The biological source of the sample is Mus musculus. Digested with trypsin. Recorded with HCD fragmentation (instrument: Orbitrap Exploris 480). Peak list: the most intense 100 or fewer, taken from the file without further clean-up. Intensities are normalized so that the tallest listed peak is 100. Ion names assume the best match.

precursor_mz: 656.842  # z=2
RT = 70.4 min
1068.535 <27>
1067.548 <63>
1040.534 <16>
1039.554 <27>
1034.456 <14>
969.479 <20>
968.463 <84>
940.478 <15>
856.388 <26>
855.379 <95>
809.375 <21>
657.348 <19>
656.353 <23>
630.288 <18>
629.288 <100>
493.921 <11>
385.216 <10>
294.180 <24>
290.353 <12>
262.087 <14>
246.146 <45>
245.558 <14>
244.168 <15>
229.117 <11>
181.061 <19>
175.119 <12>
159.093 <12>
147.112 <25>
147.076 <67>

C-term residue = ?
Glutamine (Q)

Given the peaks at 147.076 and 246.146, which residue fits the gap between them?
gap=99.070; residue=valine (V); residue mass=99.068

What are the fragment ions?
y1 +Q = 147.076, y2 +V = 246.146, b3 +RDI = 385.216, b5 +ED = 629.288, b7 +PE = 855.379, b8 +I = 968.463, b9 +V = 1067.548, y2-NH3 = 229.117, a8 = 940.478, b5 iso1 = 630.288, b7 iso1 = 856.388

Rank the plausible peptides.
RDIEDPEIVVQ, high

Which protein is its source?
Pyridoxal kinase (Pdxk, Q8K183), residues 298 to 308.

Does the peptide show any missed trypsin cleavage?
1 missed, following R1.

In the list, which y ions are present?
y1 and y2.